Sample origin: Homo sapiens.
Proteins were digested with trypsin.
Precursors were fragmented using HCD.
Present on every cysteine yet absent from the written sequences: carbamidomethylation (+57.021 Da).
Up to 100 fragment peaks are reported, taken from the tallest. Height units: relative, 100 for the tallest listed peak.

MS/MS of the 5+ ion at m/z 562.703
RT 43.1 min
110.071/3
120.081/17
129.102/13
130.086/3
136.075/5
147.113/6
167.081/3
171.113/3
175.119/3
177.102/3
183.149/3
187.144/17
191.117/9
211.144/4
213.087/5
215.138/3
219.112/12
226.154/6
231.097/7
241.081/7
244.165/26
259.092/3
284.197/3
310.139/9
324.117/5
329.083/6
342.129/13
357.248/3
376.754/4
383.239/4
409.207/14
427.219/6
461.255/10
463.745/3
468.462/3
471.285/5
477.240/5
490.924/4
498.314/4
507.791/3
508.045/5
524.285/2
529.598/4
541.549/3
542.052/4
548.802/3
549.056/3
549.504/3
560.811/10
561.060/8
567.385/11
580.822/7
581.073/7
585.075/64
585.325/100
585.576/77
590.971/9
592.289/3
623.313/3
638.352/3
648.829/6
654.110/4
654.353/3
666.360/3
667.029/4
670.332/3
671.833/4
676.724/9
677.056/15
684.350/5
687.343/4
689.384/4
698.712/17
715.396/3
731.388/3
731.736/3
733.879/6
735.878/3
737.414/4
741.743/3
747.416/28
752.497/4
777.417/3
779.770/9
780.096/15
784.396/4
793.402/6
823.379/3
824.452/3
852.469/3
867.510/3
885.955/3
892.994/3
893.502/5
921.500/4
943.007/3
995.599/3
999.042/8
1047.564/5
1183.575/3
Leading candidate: EETIPPDYRLEEVKDKDGKPLLPK - 0.90
Elemental formula: C126H205N31O41
Bonds covered: 10 of 23
Protein match: Calpastatin (CAST, P20810)
Species: Homo sapiens
Measured neutral mass: 2808.479 Da
Identified fragments:
| m/z | ion |
|---|---|
| 129.102 | y1-H2O |
| 130.086 | y1-NH3 |
| 136.075 | Imm-Y |
| 147.113 | y1 |
| 226.154 | y2-H2O |
| 231.097 | a2 |
| 241.081 | b2-H2O |
| 244.165 | y2 |
| 259.092 | b2 |
| 284.197 | y5²⁺ |
| 342.129 | b3-H2O |
| 357.248 | y3 |
| 376.754 | y7²⁺ |
| 498.314 | y9²⁺ |
| 567.385 | y5 |
| 676.724 | y17³⁺ |
| 677.056 | y17³⁺ isotope |
| 747.416 | y19³⁺ |
| 752.497 | y7 |
| 779.770 | y20³⁺ |